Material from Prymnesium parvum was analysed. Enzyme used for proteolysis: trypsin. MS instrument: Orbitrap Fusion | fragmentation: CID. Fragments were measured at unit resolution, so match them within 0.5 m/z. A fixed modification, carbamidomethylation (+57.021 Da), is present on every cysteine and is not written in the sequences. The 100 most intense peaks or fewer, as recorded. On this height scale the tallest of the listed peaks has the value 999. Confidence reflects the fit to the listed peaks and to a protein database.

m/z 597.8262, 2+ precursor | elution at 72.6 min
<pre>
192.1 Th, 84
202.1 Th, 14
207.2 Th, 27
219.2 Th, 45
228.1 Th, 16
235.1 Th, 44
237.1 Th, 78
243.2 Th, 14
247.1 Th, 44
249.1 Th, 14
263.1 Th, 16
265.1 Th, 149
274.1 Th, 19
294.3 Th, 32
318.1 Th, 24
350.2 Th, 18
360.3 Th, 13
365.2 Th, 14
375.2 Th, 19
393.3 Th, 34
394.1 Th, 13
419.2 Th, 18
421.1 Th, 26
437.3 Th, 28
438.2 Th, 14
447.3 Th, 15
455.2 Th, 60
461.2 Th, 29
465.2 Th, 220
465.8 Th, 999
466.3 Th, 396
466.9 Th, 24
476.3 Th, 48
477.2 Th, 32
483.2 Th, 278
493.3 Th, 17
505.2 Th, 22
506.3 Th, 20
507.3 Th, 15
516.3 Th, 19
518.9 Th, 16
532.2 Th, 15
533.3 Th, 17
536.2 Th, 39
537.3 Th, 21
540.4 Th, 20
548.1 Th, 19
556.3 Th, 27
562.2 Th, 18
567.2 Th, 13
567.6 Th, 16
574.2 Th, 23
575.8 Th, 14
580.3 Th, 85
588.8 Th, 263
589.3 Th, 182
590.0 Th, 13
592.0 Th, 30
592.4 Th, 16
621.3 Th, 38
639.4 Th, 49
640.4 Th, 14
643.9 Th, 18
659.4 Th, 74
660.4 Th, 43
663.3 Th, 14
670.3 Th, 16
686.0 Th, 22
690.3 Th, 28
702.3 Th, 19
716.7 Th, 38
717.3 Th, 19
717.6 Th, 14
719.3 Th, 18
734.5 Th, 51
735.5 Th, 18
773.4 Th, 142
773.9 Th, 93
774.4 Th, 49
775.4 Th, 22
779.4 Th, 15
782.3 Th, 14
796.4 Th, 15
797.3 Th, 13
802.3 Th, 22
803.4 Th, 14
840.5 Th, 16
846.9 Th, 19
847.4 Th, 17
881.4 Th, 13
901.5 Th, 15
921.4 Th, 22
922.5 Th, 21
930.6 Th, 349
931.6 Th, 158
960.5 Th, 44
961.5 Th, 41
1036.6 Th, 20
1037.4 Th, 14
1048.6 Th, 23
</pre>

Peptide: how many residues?
Number of residues: 10.

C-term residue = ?
That is lysine (K).

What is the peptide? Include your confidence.
YTPVLQQAFK
Conf.: 0.99

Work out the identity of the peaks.
a2 = 237.1; b2-H2O = 247.1; b2 = 265.1; y2 = 294.3; b4 = 461.2; y8²⁺ = 465.8; y4-NH3 = 476.3; b5-H2O = 556.3; prec-H2O²⁺ = 588.8; y5 = 621.3; y6 = 734.5; y6 iso1 = 735.5; y8 = 930.6; y8 iso1 = 931.6; b9 = 1048.6